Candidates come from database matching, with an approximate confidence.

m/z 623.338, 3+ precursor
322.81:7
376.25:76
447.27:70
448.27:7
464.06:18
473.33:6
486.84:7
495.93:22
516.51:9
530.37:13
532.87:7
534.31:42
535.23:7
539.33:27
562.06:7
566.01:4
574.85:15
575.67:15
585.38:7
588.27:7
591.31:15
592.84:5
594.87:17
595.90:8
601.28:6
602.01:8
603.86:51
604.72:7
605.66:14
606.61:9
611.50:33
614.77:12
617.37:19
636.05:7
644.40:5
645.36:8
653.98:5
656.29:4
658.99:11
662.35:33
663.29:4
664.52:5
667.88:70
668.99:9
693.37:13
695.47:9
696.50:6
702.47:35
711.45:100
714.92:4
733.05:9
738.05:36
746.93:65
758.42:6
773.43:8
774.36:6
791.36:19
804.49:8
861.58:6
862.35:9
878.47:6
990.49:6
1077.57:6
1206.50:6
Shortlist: {"K[TMT6plex]LGEM[Oxidation]WSEQSAK[TMT6plex]": "uncertain", "[TMT6plex]-KLGEM[Oxidation]WSEQSAK[TMT6plex]": "uncertain"}
Positional isomers that this scan does not fully resolve.
Organism: Homo sapiens; Precursor neutral mass: 1866.992 Da
Peak identities for the first candidate:
- 376.25: y1
- 447.27: y2
- 448.27: y2 isotope
- 486.84: b6-H2O++
- 495.93: b6++
- 530.37: b7-H2O++
- 532.87: y7++
- 534.31: y3
- 535.23: y3 isotope
- 539.33: b7++
- 594.87: b8-H2O++
- 603.86: b8++
- 617.37: precursor-H2O+++
- 644.40: y4-H2O
- 645.36: y4-NH3
- 658.99: b9-H2O++
- 662.35: y4
- 663.29: y4 isotope
- 667.88: b9++
- 702.47: b10-H2O++
- 711.45: b10++
- 738.05: b11-H2O++
- 746.93: b11++
- 773.43: y5-H2O
- 791.36: y5
- 804.49: b5
- 878.47: y6
- 990.49: b6
- 1077.57: b7
- 1206.50: b8

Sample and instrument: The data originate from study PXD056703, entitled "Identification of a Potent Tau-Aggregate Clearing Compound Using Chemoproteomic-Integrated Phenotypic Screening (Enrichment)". The sample is from Homo sapiens. Recorded for this sample: strain: SH-SY5Y; material: cell lysate; extract: streptavidin enrichment of probe-labelled proteins. For digestion, trypsin was used. The measurements used Orbitrap Fusion Lumos as the mass spectrometer and CID for fragmentation. Fragment masses are of low resolution, good to about 0.5 m/z.